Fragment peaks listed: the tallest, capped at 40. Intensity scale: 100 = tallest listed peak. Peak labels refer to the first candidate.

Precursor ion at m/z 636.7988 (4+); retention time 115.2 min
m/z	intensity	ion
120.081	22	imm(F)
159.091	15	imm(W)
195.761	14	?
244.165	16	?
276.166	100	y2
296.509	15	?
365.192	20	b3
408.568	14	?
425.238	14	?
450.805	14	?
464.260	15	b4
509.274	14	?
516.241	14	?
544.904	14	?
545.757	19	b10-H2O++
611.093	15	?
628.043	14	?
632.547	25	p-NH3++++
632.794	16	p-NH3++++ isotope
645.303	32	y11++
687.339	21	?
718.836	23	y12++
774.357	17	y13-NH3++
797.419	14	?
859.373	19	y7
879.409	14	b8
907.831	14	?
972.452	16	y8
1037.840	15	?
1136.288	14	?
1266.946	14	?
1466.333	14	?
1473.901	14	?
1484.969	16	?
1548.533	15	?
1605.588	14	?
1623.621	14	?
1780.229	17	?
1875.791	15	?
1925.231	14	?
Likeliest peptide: LNHVGDWGTQFGM[Oxidation]LIEHMADTR, highly likely, 90%
Modified residues: oxidation on M13; Formula: C110H166N32O34S2; Calculated mass: 2543.1686 Da; Mass error: -1.0 ppm; Bond coverage: 8 of 21; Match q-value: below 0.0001; Source protein: arginine--tRNA ligase (CHLRE_03g143887v5, A0A2K3DV46); Species: Chlamydomonas reinhardtii; Precursor neutral mass: 2543.166 Da; Order taken from the database: L1-H3, G5-G8, T9-Q10, G12-L14, E16-D20, T21-R22

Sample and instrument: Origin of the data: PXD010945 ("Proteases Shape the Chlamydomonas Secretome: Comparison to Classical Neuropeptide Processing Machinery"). Derived from Chlamydomonas reinhardtii. The sample: material: soluble secretome of mating gametes; extract: SDS-PAGE gel slice, tryptic digest. The peptides result from digestion with trypsin. The instrument used was Orbitrap Fusion.